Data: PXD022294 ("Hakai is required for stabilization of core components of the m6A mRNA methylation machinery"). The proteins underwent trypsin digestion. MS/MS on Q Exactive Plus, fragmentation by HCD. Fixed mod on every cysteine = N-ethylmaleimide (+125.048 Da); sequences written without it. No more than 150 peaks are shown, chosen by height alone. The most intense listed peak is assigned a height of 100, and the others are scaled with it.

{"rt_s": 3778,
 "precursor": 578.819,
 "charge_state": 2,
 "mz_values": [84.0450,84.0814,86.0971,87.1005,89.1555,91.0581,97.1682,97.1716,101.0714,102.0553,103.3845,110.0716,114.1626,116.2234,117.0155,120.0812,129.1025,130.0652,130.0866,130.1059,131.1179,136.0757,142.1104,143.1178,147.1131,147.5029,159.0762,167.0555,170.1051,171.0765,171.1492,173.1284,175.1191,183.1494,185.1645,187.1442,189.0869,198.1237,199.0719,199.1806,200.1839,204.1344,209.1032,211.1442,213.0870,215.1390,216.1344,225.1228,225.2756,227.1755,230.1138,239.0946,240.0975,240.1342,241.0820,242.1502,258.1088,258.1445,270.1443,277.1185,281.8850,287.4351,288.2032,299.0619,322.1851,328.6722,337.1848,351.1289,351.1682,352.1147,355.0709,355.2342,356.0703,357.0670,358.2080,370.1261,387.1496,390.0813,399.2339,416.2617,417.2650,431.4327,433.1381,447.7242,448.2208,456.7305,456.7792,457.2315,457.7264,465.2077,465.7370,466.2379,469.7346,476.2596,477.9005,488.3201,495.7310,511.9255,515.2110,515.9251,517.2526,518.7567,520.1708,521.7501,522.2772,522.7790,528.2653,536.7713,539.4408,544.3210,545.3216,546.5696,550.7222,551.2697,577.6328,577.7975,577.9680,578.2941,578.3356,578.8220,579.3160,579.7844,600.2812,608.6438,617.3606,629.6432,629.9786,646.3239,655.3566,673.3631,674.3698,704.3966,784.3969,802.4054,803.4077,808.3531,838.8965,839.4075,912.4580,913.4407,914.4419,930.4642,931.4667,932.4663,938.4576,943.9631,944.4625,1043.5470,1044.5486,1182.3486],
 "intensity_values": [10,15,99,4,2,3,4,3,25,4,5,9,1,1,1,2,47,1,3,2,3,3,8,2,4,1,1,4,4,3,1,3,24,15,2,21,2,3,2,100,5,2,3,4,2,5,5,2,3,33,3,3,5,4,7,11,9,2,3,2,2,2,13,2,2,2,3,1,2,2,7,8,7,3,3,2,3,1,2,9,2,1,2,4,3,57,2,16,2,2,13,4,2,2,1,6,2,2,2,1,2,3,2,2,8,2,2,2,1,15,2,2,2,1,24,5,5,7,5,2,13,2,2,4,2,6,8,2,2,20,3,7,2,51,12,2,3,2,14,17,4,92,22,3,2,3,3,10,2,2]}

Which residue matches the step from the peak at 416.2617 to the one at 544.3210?
A gap of 128.0593 fits glutamine (Q), residue mass 128.0586.

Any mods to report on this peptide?
No, none to report.

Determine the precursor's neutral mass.
1155.623 Da, where the mass equals 2 times (m/z − 1.00728).

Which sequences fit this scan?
{"IIQEEQQLR": "high, 99%"}

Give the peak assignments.
imm(E-H2O) 84.0450, imm(L/I) 86.0971, imm(L/I)+i 87.1005, imm(Q) 101.0714, imm(E) 102.0553, y1 175.1191, a2 199.1806, a2+i 200.1839, b2 227.1755, int. QE-CO 230.1138, int. QE-H2O 240.0975, int. IQ 242.1502, int. QE 258.1088, y2 288.2032, y5-NH3²⁺ 328.6722, y5²⁺ 337.1848, b3 355.2342, int. QEE 387.1496, y3-NH3 399.2339, y3 416.2617, y3+i 417.2650, y7-H2O²⁺ 456.7305, y7-H2O²⁺+i 457.2315, y7²⁺ 465.7370, y7²⁺+i 466.2379, int. QEEQ 515.2110, y8²⁺ 522.2772, y8²⁺+i 522.7790, y4 544.3210, y4+i 545.3216, prec²⁺ 578.8220, y5-H2O 655.3566, y5 673.3631, y5+i 674.3698, y6-H2O 784.3969, y6 802.4054, y6+i 803.4077, y7-H2O 912.4580, y7-NH3 913.4407, y7-NH3+i 914.4419, y7 930.4642, y7+i 931.4667, y7+2i 932.4663, y8 1043.5470, y8+i 1044.5486

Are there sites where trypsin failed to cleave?
No missed cleavages.

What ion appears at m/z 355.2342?
The annotation at m/z 355.2342 is b3, which stands for the first 3 residues (IIQ), charge 1+.

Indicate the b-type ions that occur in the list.
b2 and b3.

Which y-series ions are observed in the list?
y1, y2, y3, y4, y5, y6, y7 and y8.